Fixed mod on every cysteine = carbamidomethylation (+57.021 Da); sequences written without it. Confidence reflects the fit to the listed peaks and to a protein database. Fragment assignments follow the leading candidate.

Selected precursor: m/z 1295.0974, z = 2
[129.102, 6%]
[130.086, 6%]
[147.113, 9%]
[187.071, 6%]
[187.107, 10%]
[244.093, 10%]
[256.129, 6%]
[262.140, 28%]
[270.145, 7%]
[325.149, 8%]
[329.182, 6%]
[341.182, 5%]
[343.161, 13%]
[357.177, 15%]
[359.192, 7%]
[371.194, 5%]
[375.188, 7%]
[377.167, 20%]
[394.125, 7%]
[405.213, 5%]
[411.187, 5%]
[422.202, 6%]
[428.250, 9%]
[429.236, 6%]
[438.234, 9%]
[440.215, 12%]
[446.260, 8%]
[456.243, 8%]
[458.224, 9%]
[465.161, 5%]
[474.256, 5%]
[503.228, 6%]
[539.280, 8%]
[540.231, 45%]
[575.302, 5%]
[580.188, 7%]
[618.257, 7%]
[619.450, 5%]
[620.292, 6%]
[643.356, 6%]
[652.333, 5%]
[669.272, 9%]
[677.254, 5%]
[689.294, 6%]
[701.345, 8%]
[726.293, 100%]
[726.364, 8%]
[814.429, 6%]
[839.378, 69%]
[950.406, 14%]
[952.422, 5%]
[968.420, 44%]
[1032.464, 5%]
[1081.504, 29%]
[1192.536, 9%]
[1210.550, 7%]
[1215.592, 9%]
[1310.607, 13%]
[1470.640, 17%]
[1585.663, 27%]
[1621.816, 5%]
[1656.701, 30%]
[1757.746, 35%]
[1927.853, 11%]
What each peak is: 129.102 y_1-H2O, 130.086 y_1-NH3, 147.113 y_1, 187.071 int(AD), 187.107 b_2, 256.129 b_3-H2O, 262.140 y_2, 343.161 b_4-H2O, 359.192 int(LTSG), 371.194 int(QLE), 375.188 int(SSSL), 377.167 y_3, 394.125 int(YDD), 446.260 a_5, 456.243 b_5-H2O, 465.161 int(GEYD), 474.256 b_5, 503.228 int(CTQL), 540.231 y_4, 575.302 b_6, 669.272 y_5, 701.345 b_8-H2O, 726.293 y_6, 814.429 b_9-H2O, 839.378 y_7, 950.406 y_8-H2O, 968.420 y_8, 1081.504 y_9, 1192.536 y_10-NH3, 1310.607 y_11, 1470.640 y_12, 1585.663 y_13, 1656.701 y_14, 1757.746 y_15, 1927.853 y_17
Top candidate: VSSSLTSGLTADCTQLEIGEYDDK
Match probability: 0.99
Calculated monoisotopic mass: 2588.1800 Da
Matched intensity: 75%
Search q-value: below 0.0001
Observed mass: 2588.180 Da
Residues the ladder does not order: V1-S2, S3-L5, G8-L9, T14-Q15

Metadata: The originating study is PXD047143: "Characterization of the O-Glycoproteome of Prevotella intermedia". Organism(s): Prevotella intermedia ATCC 25611 = DSM 20706. Sample details: strain: ATCC 25611. Enzyme used for proteolysis: trypsin. MS instrument: Orbitrap Fusion Lumos.